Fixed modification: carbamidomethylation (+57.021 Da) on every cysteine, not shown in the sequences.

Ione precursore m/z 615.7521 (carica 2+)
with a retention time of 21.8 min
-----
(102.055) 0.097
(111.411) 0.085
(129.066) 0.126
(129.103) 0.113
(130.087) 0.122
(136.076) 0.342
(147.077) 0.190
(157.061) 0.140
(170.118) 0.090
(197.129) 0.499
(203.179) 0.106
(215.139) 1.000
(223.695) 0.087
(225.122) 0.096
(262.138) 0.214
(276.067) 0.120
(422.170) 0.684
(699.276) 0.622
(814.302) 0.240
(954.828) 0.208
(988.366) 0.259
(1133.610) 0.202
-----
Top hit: ELSSDGGYCDK [0.99]
Formula: C49H75N13O22S
Error: +2.1 ppm
Cleavages seen: 5 of 10
From protein: Surface antigen BspA (TPE_1291, S6A3Q6)
Protein positions: 351-361
Neutral mass: 1229.490 Da
Residues the ladder does not order: E1-L2, G6-Y8, D10-K11
Assigned peaks:
- y2 +DK, 262.138
- y3 +C, 422.170
- y6 +GGY, 699.276
- y7 +D, 814.302
- y9 +SS, 988.366
- y1-H2O, 129.103
- y1-NH3, 130.087
- b2-H2O, 225.122
- a1, 102.055
- a2, 215.139
- Y immonium, 136.076

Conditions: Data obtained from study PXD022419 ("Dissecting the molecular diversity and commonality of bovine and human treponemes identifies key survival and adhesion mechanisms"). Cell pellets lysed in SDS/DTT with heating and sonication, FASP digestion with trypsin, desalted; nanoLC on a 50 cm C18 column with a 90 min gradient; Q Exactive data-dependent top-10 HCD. Conditions of this sample: organism: Treponema pedis; material: cell pellet. Digestion was done with trypsin. Note that the instrument was Q Exactive.